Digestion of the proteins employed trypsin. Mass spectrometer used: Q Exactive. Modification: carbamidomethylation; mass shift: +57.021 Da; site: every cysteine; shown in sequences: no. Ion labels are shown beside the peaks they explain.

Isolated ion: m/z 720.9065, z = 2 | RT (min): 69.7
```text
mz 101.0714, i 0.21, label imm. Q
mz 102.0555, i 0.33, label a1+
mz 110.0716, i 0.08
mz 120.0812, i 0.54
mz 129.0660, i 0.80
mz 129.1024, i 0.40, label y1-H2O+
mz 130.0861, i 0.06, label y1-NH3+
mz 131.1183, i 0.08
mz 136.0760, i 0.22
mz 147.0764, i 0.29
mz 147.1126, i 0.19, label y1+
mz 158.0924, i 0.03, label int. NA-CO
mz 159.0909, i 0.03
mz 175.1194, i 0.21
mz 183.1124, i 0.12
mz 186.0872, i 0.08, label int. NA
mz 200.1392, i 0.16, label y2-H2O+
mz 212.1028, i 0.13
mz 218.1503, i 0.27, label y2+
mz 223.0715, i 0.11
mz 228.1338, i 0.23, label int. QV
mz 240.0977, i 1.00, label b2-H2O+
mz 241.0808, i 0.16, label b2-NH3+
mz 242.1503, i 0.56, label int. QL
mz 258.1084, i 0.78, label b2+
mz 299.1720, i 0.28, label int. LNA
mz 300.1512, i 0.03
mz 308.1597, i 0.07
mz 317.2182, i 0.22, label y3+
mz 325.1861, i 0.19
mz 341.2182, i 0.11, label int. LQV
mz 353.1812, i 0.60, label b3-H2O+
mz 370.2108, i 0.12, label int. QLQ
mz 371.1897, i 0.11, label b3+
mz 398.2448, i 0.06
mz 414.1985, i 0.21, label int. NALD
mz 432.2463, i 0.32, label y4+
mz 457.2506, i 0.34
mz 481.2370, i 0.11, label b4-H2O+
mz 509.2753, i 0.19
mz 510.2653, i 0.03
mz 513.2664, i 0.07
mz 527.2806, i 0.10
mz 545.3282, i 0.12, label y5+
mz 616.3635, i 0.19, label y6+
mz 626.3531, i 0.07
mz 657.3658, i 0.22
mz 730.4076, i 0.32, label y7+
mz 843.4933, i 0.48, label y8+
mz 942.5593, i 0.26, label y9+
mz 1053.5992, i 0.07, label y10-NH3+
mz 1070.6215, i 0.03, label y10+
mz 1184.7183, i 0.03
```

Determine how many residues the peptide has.
13 residues in total.

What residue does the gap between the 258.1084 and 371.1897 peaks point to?
A gap of 113.0813 fits leucine or isoleucine (L/I), residue mass 113.0841.

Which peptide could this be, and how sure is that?
EQLQVLNALDVAK
P(correct): 0.99

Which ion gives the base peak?
The annotation at m/z 240.0977 is b2-H2O+, which stands for the first 2 residues (EQ), charge 1+ after loss of water.